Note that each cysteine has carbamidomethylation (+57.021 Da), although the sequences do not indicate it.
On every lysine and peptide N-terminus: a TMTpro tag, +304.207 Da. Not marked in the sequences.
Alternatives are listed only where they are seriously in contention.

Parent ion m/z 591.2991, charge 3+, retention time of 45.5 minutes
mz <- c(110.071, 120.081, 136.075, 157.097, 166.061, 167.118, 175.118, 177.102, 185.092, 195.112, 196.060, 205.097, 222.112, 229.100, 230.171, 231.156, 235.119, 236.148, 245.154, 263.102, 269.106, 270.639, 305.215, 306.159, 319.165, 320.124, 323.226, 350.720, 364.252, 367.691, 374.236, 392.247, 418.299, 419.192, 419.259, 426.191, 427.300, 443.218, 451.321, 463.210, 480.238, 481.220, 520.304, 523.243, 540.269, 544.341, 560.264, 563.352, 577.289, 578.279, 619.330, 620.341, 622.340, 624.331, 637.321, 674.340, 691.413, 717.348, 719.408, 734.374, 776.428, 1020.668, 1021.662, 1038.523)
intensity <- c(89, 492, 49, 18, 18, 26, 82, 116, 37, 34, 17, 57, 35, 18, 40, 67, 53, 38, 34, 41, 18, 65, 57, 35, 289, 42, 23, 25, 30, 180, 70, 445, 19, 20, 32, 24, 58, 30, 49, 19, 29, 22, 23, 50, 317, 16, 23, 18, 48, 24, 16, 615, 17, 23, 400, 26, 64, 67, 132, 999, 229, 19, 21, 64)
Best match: SPMVGFDPPPHMR, probability 90%
Mass error: -6.5 ppm
Share of listed intensity explained: 86%
Cleavages seen: 10 of 12
Protein: Transducin-like enhancer protein 1 (TLE1, Q04724)
Location: 416-428
Protein's organism: Homo sapiens
Measured neutral mass: 1770.875 Da
Order not shown by the fragments: P2-M3, F6-D7
Assigned peaks:
y1	175.118
y2	306.159
y3	443.218
y3 2+	222.112
y4	540.269
y4 2+	270.639
y5	637.321
y5 2+	319.165
y6	734.374
y6 2+	367.691
b1	392.247
b3	620.341
b4	719.408
b5	776.428
b7	1038.523
y3-NH3	426.191
y4-NH3	523.243
y6-NH3	717.348
a1	364.252
a4	691.413
int VG	157.097
int PP-CO	167.118
int GF-CO	177.102
int PP	195.112
int GF	205.097
int PM	229.100
int PH	235.119
int FD	263.102
int HM	269.106
int GFD	320.124
int VGFD	419.192
int PPHM	463.210
int PPPHM	560.264
H immonium	110.071
F immonium	120.081
cleaved tag	305.215

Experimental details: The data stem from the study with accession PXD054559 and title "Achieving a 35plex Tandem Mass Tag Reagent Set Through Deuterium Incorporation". Origin (species): Homo sapiens. The peptides result from digestion with trypsin. Fragmentation: HCD.